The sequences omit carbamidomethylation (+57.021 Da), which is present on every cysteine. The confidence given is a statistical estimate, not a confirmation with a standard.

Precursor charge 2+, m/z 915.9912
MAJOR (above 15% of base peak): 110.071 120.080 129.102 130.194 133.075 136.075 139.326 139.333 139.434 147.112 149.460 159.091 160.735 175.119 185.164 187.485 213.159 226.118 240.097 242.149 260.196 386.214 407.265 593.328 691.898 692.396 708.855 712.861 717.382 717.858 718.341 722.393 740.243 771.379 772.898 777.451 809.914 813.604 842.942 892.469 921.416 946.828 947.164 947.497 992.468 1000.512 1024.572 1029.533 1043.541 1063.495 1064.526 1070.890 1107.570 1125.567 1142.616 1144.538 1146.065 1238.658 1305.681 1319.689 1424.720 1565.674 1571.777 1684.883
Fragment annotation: 147.112: y1 +K, 260.196: y2 +I, 407.265: y3 +F, 593.328: y5 +GE, 777.451: y7 +AL, 892.469: y8 +D, 1029.533: y9 +H, 1142.616: y10 +L, 1305.681: y11 +Y, 717.382: y12^2+ +Q, 809.914: y14^2+ +GQ, 213.159: b2 +LV, 1125.567: b10, 1238.658: b11 +L, 1424.720: b13 +GE, 712.861: b13^2+, 1571.777: b14 +F, 1684.883: b15 +I, 842.942: b15^2+, 129.102: y1-H2O, 708.855: y12-NH3^2+, 772.898: y13-NH3^2+, 1107.570: b10-H2O, 185.164: a2, 242.149: internal-ALG, 110.071: immonium H, 120.080: immonium F, 136.075: immonium Y
Peptide matches:
* LVGQQYLHDALGEFIK (confidence 0.99)
Elemental formula: C85H131N21O24 | Theoretical neutral mass: 1829.9676 Da | Precursor error: +0.1 ppm | Share of listed intensity explained: 54% | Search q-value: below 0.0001 | Protein: Ras GTPase-activating protein nGAP (RASAL2, Q9UJF2) | Protein positions: 384-399 | Observed mass: 1829.968 Da

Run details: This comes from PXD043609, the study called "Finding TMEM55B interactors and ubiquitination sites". In terms of species, the sample is from Homo sapiens. Digest: trypsin. Instrument: Orbitrap Fusion Lumos; fragmentation: HCD.